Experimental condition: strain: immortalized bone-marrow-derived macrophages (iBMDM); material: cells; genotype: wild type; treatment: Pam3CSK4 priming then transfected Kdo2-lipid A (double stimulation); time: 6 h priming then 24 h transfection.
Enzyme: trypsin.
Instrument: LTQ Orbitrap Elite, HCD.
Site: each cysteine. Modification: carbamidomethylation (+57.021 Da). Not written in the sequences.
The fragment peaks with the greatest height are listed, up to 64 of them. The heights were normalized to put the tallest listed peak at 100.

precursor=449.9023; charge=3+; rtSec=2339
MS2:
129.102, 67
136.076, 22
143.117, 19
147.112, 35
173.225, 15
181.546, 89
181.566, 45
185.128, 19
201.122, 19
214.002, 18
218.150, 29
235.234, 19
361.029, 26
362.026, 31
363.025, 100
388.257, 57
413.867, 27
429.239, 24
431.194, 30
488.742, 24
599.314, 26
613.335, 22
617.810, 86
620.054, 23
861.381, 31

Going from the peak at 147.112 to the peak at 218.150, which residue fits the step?
The gap is 71.038, which matches alanine (A), residue mass 71.037.

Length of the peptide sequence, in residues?
It has 12 residues.

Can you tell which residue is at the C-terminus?
It is lysine (K).

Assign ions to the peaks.
147.112	y1 +K
218.150	y2 +A
388.257	y4 +AV
617.810	y11++
185.128	b2 +LA
599.314	b5 +REE
861.381	b7 +M[Oxidation]D
431.194	b7++
129.102	y1-H2O
201.122	y2-NH3

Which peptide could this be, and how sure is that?
LAREEM[Oxidation]DVAVAK, probability 0.99

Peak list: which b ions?
b2, b5 and b7.